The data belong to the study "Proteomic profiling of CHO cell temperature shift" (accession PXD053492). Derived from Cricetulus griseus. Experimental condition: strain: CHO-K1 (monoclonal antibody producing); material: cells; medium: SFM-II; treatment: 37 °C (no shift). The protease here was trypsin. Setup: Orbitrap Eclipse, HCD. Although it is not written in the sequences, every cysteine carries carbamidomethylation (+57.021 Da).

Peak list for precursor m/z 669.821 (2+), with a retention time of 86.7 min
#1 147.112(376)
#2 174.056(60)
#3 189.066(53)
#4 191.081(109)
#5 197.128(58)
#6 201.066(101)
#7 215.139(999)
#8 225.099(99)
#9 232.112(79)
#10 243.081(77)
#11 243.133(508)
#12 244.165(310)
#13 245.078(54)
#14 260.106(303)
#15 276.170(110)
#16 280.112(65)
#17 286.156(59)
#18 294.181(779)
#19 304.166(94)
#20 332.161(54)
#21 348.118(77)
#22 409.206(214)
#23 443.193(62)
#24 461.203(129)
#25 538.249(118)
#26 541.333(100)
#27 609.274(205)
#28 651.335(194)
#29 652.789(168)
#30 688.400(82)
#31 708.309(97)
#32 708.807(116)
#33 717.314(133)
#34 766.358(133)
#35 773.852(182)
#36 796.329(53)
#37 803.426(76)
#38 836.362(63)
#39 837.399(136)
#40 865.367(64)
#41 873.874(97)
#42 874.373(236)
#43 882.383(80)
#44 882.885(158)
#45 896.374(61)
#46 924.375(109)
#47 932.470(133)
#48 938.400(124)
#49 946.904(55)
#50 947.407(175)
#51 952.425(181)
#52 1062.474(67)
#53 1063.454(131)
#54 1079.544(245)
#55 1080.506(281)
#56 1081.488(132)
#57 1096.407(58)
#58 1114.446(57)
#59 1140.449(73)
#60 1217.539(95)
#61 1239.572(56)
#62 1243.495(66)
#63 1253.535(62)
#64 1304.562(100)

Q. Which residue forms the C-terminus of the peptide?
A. K (lysine).

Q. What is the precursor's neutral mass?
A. That works out to 1337.627 Da: (m/z − 1.00728) × 2.

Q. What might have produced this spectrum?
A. VCFEDFPTVPK - 99%

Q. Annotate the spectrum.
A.
mz,ion
147.112,y1
244.165,y2
541.333,y5
688.400,y6
803.426,y7
932.470,y8
1079.544,y9
1239.572,y10
260.106,b2
232.112,a2

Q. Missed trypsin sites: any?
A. Zero missed sites.

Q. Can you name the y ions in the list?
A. y1, y2, y5, y6, y7, y8, y9 and y10.

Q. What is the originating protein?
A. Zinc phosphodiesterase ELAC protein 2 (Elac2, A0A9J7GFK2), residues 755 to 765 (other genes whose proteins hold it: 1).